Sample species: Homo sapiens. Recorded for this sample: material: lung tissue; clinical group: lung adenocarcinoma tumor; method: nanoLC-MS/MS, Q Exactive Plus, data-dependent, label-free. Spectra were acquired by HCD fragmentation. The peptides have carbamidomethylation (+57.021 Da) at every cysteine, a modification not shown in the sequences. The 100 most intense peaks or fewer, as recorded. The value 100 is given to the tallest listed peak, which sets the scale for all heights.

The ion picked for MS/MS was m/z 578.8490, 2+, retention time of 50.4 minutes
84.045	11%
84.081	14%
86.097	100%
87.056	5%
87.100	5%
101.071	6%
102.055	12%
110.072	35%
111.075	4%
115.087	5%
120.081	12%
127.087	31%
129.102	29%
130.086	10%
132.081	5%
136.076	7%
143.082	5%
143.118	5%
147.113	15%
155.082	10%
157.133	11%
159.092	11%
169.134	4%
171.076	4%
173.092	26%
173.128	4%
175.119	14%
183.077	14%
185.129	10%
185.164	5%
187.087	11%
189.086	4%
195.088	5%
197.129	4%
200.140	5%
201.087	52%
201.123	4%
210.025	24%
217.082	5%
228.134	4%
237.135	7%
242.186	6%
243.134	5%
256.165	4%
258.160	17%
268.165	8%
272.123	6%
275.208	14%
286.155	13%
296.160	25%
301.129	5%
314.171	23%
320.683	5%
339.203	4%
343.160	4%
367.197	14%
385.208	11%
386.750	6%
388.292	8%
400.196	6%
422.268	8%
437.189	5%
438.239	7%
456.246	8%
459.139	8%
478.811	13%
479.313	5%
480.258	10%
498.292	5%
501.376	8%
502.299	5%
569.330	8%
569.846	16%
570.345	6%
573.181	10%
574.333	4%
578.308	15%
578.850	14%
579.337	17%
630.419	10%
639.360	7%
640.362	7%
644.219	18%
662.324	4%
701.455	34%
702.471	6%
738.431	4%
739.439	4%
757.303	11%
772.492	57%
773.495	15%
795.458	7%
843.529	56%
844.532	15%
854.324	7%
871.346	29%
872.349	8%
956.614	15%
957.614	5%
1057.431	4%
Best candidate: EALAAAELLKK (near certain)
Elemental formula: C52H93N13O16
Calculated monoisotopic mass: 1155.6863 Da
Precursor error: -2.5 ppm
Intensity explained: 60%
Source protein: Transketolase (TKT, P29401)
Protein positions: 514-524
Precursor neutral mass: 1155.683 Da
Order not fixed by the main ion series: E1-A2
Peak identities:
86.097  immonium L/I
772.492  y7
843.529  y8
201.087  b2
701.455  y6
129.102  y1-H2O
173.092  a2
296.160  b3-H2O
314.171  b3
569.846  parent-H2O(2+)
773.495  y7 M+1
147.113  y1
956.614  y9
844.532  y8 M+1
578.850  parent(2+)
275.208  y2
183.077  b2-H2O
84.081  immonium K-NH3
367.197  b4-H2O
478.811  y9(2+)
102.055  a1
157.133  internal AL-CO
84.045  immonium E-H2O
385.208  b4
185.129  internal AL
630.419  y5
130.086  y1-NH3
456.246  b5
501.376  y4
388.292  y3
422.268  y8(2+)
438.239  b5-H2O
570.345  parent-H2O(2+) M+1
272.123  internal AAE
386.750  y7(2+)
242.186  internal LK
115.087  internal AA-CO
143.082  internal AA
479.313  y9(2+) M+1
957.614  y9 M+1
87.100  immonium L/I M+1
243.134  internal EL
256.165  internal ALA
343.160  internal AAAE